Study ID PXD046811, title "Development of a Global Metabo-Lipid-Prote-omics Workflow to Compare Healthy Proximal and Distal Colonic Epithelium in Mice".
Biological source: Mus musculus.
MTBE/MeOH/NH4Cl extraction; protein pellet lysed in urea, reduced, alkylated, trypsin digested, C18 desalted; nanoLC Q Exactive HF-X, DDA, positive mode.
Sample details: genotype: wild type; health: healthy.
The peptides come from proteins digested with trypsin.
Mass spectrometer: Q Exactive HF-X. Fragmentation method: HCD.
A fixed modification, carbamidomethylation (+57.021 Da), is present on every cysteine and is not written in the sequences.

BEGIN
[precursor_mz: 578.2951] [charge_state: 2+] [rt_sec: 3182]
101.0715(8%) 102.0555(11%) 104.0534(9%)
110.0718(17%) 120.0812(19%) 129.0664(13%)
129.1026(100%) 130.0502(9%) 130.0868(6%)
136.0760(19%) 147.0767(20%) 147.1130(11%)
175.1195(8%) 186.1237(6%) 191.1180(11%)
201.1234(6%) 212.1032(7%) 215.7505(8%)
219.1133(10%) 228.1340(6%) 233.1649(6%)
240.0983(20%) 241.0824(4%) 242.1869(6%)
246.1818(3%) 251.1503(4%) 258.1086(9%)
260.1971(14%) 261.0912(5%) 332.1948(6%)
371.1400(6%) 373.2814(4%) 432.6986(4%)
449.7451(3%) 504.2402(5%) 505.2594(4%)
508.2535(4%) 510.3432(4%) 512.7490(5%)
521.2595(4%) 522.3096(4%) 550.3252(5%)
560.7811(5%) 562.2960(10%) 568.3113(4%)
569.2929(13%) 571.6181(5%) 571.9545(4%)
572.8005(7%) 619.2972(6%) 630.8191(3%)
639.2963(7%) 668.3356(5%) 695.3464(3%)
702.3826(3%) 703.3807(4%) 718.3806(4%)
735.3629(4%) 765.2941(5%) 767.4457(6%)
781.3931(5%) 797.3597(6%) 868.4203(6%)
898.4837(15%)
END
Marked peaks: {"y2": 260.1971, "y3": 373.2814, "y4": 510.3432, "y6": 767.4457, "y7": 898.4837, "y7 2+": 449.7451, "b2": 258.1086, "b8 2+": 512.7490, "y2-H2O": 242.1869, "y8-NH3 2+": 505.2594, "b2-H2O": 240.0983, "b2-NH3": 241.0824, "b3-H2O": 371.1400, "b6-H2O": 765.2941, "b8-NH3 2+": 504.2402, "a1": 102.0555, "parent-H2O 2+": 569.2929, "internal EQHL": 508.2535, "immonium Q": 101.0715, "immonium M": 104.0534, "immonium H": 110.0718}
Proposed peptide: EQMEQHLKL (very strong)
Elemental formula: C49H82N14O16S; Precursor error: +0.2 ppm; Matched intensity: 30%; Measured neutral mass: 1154.576 Da